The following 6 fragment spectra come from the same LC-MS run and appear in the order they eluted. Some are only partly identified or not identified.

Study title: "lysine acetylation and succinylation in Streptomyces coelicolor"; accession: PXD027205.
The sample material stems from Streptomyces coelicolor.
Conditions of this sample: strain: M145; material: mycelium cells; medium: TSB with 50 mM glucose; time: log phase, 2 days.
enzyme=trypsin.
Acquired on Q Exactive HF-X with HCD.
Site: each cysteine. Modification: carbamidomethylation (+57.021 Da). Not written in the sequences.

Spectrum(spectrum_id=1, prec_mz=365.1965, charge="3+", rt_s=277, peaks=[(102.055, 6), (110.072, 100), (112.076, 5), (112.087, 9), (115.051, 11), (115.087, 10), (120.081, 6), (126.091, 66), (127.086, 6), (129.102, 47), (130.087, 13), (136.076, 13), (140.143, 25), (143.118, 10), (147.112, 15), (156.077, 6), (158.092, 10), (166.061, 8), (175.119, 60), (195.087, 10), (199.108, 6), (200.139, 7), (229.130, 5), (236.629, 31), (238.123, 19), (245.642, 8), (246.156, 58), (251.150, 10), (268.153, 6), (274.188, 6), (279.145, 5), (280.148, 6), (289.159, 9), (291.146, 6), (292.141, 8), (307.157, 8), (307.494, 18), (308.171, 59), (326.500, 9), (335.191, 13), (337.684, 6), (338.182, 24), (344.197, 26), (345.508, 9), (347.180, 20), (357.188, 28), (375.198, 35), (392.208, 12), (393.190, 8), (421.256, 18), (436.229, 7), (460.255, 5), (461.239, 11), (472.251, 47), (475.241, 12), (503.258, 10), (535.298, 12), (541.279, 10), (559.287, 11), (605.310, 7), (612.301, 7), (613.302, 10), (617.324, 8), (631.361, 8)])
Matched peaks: 175.12 = y1 | 246.16 = y2 | 375.20 = y3 | 472.25 = y4 | 236.63 = y4 2+ | 559.29 = y5 | 280.15 = y5 2+ | 308.17 = b2 | 421.26 = b3 | 535.30 = b4 | 268.15 = b4 2+ | 158.09 = y1-NH3 | 229.13 = y2-NH3 | 357.19 = y3-H2O | 291.15 = b2-NH3 | 605.31 = b5-NH3 | 143.12 = a1 | 251.15 = internal HI | 102.06 = immonium E | 110.07 = immonium H | 112.09 = immonium R-NH3 | 126.09 = immonium K(ac)-NH3
What it could be:
1. K[+42.0106]HINSPEAR | 0.99
Theoretical neutral mass: 1092.5676 Da
Mass error: +0.1 ppm
Matched intensity: 55%
Termini: one end was not made by the enzyme

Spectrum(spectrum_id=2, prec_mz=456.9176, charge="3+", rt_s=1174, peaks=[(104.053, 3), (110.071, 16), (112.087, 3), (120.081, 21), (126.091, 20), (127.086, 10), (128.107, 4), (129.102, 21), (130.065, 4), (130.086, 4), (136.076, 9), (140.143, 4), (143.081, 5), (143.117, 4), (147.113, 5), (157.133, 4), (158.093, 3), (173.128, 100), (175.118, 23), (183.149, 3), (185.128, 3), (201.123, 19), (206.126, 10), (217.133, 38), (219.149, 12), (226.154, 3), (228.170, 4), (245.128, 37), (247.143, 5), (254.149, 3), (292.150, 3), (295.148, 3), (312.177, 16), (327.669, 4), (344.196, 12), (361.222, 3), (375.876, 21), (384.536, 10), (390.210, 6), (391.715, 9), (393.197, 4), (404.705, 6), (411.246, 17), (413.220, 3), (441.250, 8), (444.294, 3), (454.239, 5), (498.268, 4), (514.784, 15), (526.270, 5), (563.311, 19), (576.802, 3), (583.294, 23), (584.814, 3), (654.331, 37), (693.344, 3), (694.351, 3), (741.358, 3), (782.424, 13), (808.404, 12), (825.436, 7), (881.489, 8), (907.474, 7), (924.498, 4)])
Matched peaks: none made
What it could be: no peptide assigned

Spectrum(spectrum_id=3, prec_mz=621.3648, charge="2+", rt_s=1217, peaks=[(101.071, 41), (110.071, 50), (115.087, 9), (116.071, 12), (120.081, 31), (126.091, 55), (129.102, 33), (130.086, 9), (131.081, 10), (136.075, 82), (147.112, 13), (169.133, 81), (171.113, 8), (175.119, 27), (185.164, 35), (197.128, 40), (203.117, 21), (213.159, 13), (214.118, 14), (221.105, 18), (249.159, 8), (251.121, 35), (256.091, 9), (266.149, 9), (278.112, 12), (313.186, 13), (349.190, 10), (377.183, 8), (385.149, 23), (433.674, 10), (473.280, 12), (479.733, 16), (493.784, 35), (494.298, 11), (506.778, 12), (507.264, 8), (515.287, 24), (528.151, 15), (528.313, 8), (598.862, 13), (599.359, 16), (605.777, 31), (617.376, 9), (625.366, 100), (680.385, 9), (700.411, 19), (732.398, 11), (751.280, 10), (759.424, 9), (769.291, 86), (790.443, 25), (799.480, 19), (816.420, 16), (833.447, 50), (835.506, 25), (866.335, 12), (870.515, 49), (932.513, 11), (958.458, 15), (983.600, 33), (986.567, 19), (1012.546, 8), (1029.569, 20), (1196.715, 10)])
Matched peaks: 175.12 = y1 | 617.38 = y5 | 732.40 = y6 | 833.45 = y7 | 932.51 = y8 | 1029.57 = y9 | 515.29 = y9 2+ | 213.16 = b2 | 599.36 = y5-H2O | 816.42 = y7-NH3 | 1012.55 = y9-NH3 | 506.78 = y9-NH3 2+ | 185.16 = a2
What it could be:
1. LVPVTDLK[+43.0058]SAR | 0.85
Theoretical neutral mass: 1240.7139 Da
Mass error: +0.9 ppm
Matched intensity: 17%

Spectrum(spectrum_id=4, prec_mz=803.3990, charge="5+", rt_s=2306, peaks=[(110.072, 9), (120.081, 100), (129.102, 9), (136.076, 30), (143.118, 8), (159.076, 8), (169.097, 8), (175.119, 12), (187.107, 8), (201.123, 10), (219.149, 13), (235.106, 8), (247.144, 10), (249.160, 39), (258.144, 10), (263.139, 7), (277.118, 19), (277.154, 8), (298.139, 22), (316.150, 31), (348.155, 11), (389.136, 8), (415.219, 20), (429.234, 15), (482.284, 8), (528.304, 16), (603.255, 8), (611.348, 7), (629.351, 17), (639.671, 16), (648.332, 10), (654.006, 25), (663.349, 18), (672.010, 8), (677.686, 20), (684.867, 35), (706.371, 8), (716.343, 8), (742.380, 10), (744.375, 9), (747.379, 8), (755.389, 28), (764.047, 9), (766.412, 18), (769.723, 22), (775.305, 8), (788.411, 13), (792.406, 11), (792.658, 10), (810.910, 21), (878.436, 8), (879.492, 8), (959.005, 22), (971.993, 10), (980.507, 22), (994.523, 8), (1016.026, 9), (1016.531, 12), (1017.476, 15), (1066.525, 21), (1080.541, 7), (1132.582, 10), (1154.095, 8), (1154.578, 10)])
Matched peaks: none made
What it could be: no confident match

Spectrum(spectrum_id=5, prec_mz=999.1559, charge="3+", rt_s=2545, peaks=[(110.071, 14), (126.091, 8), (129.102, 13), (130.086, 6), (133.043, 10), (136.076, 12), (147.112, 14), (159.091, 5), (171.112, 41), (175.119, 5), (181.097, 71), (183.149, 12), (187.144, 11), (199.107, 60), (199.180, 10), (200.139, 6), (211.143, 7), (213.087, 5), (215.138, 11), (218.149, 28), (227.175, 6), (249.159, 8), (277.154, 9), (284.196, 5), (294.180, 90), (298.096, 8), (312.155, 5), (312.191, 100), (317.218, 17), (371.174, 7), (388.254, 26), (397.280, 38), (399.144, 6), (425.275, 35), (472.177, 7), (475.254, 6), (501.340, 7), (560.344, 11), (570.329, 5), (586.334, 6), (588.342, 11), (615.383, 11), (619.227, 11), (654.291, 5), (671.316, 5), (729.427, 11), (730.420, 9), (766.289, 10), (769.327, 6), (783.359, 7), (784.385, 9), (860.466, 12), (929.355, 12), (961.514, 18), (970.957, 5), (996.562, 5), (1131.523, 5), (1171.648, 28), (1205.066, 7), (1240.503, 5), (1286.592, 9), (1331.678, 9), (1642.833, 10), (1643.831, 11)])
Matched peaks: 147.11 = y1 | 218.15 = y2 | 317.22 = y3 | 388.25 = y4 | 501.34 = y5 | 615.38 = y6 | 729.43 = y7 | 860.47 = y8 | 961.51 = y9 | 1171.65 = y11 | 586.33 = y11 2+ | 1331.68 = y12 | 1642.83 = y15 | 199.11 = b2 | 312.19 = b3 | 425.28 = b4 | 588.34 = b5 | 783.36 = b13 2+ | 129.10 = y1-H2O | 130.09 = y1-NH3 | 200.14 = y2-H2O | 181.10 = b2-H2O | 294.18 = b3-H2O | 570.33 = b5-H2O | 171.11 = a2 | 284.20 = a3 | 397.28 = a4 | 560.34 = a5 | 183.15 = internal PL-CO | 187.14 = internal TL-CO | 199.18 = internal LI-CO | 211.14 = internal PL | 213.09 = internal PD | 215.14 = internal TL | 227.18 = internal LI | 249.16 = internal IY-CO | 277.15 = internal IY | 298.10 = internal HC | 312.16 = internal PDV | 371.17 = internal CPL | 399.14 = internal THC | 671.32 = internal PLTMNN | 110.07 = immonium H | 133.04 = immonium C(cam) | 136.08 = immonium Y | 1643.83 = y15 13C
What it could be:
1. PTLIYFGYTHCPDVCPLTMNNIAVAK | 0.99
Theoretical neutral mass: 2994.4442 Da
Mass error: +0.6 ppm
Matched intensity: 87%

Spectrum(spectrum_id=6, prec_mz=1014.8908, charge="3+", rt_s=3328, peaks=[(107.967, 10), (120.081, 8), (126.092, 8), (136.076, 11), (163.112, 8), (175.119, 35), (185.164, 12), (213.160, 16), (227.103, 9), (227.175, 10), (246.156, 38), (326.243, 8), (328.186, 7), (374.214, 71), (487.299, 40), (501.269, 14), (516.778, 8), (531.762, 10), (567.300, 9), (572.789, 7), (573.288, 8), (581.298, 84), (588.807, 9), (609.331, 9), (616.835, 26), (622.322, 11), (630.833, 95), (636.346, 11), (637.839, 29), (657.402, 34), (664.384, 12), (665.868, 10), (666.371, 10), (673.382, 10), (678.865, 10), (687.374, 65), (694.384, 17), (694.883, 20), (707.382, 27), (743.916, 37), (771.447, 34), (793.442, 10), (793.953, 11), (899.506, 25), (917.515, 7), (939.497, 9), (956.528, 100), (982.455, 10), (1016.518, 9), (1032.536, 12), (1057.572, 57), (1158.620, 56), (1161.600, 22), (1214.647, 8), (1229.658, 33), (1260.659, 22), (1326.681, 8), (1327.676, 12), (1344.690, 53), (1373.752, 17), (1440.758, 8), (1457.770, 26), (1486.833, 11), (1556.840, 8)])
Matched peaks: 175.12 = y1 | 246.16 = y2 | 374.21 = y3 | 487.30 = y4 | 657.40 = y6 | 771.45 = y7 | 899.51 = y8 | 956.53 = y9 | 1057.57 = y10 | 1158.62 = y11 | 1229.66 = y12 | 1344.69 = y13 | 1457.77 = y14 | 1556.84 = y15 | 328.19 = b3 | 636.35 = b5 | 707.38 = b6 | 917.52 = b8 | 516.78 = b9 2+ | 581.30 = b10 2+ | 1260.66 = b11 | 630.83 = b11 2+ | 1373.75 = b12 | 687.37 = b12 2+ | 1486.83 = b13 | 743.92 = b13 2+ | 939.50 = y9-NH3 | 1326.68 = y13-H2O | 572.79 = b10-NH3 2+ | 622.32 = b11-NH3 2+ | 678.87 = b12-NH3 2+ | 185.16 = internal VL-CO | 213.16 = internal VL | 227.18 = internal LL | 326.24 = internal VLL | 573.29 = b10-NH3 2+ 13C | 1327.68 = y13-H2O 13C
What it could be:
1. VVEK[+43.0058]HAPLDEVLLVLDATTGQNGLIQAR | 0.85
Theoretical neutral mass: 3041.6509 Da
Mass error: -0.1 ppm
Matched intensity: 77%